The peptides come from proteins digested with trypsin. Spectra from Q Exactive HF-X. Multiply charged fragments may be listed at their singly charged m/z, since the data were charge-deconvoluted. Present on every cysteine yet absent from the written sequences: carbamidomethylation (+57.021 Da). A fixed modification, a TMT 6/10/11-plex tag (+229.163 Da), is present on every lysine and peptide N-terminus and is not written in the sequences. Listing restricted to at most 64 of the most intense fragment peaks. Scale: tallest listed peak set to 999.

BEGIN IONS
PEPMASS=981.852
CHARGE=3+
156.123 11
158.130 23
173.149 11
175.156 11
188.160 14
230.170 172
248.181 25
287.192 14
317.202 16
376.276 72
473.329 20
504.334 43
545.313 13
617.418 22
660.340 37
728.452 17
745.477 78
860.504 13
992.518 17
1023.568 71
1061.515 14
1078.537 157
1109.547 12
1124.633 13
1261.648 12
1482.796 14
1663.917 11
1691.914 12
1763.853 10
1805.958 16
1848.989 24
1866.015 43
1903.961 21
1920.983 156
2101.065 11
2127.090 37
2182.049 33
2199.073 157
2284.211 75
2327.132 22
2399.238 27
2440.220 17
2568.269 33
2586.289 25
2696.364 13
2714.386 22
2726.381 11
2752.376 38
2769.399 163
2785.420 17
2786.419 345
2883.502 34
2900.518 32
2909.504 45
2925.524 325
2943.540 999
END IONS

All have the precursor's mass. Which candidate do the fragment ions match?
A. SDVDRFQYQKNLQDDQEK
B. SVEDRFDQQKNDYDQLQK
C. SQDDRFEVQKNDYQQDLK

Answer: B
Compare the matched b and y ions: 3 for A, 20 for B and 8 for C.

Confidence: 0.99
Explained peaks: y1 376.276; y2 504.334; y3 617.418; y4 745.477; y5 860.504; y6 1023.568; y11 1866.015; y14 2284.211; y15 2399.238; b1 317.202; b3 545.313; b4 660.340; b7 1078.537; b10 1691.914; b11 1805.958; b12 1920.983; b14 2199.073; b15 2327.132; b16 2440.220; b17 2568.269; y4-NH3 728.452; y11-NH3 1848.989; b7-NH3 1061.515; b12-NH3 1903.961; b14-NH3 2182.049; a10 1663.917; precursor 2943.540; intact tag 230.170